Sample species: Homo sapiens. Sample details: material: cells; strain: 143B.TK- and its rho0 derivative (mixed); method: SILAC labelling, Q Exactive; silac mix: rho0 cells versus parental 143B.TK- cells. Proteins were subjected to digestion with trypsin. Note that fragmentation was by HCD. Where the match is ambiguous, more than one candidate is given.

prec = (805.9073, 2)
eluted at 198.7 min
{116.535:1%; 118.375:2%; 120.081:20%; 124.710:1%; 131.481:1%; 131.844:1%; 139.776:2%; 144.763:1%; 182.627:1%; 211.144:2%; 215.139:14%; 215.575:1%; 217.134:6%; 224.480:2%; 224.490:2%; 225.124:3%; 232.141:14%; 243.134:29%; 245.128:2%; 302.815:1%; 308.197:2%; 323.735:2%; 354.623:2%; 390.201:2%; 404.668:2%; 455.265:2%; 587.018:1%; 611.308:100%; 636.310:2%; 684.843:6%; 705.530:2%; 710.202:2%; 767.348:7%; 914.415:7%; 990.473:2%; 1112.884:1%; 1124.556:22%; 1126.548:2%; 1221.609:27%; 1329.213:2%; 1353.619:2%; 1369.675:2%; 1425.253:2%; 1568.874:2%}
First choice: ELFPPLFMAAFDGR
Reliability: confident, 99%
Molecular formula: C77H111N17O19S
Monoisotopic mass: 1609.7963 Da
Matched intensity: 87%
Source protein: Melanoma antigen preferentially expressed in tumors (PRAME, P78395)
Location: 51-64
Protein's organism: Homo sapiens
Observed mass: 1609.800 Da
Order not shown by the fragments: E1-L2, P5-L6, A9-D12, G13-R14
Peak labels: {"611.308": "y11^2+", "243.134": "b2", "1221.609": "y11", "1124.556": "y10", "120.081": "F immonium", "232.141": "y2", "215.139": "a2", "767.348": "y7", "914.415": "y8", "217.134": "FP-CO internal", "684.843": "y12^2+", "225.124": "b2-H2O", "636.310": "y6", "245.128": "FP internal", "308.197": "PPL internal", "390.201": "b3", "455.265": "LFPP internal", "211.144": "PL internal"}